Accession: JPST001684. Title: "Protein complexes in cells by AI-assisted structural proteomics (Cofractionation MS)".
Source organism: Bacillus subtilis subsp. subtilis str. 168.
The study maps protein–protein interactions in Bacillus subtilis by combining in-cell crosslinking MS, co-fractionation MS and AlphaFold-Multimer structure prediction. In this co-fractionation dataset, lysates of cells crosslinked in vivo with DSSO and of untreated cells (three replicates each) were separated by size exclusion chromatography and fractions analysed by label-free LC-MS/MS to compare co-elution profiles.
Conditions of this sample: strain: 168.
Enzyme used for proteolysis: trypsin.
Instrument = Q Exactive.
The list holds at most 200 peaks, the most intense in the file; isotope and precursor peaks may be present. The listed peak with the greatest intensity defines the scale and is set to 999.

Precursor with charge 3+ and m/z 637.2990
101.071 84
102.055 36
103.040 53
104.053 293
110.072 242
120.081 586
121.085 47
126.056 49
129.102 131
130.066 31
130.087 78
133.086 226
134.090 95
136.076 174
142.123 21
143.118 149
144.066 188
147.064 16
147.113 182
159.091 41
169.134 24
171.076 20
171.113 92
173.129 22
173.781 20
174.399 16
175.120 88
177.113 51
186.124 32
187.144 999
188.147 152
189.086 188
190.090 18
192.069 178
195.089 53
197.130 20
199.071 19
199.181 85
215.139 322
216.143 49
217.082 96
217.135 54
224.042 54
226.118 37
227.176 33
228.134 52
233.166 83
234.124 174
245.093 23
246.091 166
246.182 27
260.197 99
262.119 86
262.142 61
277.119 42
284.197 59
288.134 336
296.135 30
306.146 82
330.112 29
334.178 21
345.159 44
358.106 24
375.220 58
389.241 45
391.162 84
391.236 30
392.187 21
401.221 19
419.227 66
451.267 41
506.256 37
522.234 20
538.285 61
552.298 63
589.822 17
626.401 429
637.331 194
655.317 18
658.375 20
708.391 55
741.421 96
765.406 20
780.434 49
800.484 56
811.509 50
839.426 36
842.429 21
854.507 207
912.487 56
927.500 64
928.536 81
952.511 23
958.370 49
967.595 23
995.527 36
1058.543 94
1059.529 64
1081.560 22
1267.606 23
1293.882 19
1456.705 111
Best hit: DTMTGHWEIMGLYIDK
Est. probability: 99%
Mods: none | Mass error: +0.1 ppm | Matched intensity: 20% | Bonds covered: 9 of 15 | From protein: Phosphopentomutase (drm, P46353) | Residues: 86-101 | Protein's organism: Bacillus subtilis
Identified fragments: 147.113 is y1 +K, 262.142 is y2 +D, 375.220 is y3 +I, 538.285 is y4 +Y, 708.391 is y6 +GL, 839.426 is y7 +M, 952.511 is y8 +I, 1081.560 is y9 +E, 217.082 is b2 +DT, 958.370 is b8, 129.102 is y1-H2O, 130.087 is y1-NH3, 199.071 is b2-H2O, 330.112 is b3-H2O, 189.086 is a2, 102.055 is Imm-E, 104.053 is Imm-M, 110.072 is Imm-H, 136.076 is Imm-Y, 159.091 is Imm-W, 190.090 is a2 M+1